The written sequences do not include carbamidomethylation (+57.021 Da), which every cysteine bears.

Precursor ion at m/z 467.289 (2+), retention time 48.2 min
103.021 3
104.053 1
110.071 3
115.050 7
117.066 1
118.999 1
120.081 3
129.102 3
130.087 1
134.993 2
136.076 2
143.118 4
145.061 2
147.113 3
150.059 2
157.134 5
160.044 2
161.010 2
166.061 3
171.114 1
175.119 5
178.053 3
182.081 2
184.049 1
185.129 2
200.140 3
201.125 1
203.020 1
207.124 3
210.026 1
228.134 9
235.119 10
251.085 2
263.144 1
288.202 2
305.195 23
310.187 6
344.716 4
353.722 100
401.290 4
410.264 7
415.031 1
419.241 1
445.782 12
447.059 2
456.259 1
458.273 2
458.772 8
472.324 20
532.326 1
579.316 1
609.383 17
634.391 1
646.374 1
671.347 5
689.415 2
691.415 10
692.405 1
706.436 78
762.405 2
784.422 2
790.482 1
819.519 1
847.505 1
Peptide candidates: no peptide assigned

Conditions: The sample comes from Homo sapiens. The sample: genotype: CPE knockout. Proteins were proteolysed with trypsin. Data were collected on Orbitrap Exploris 480.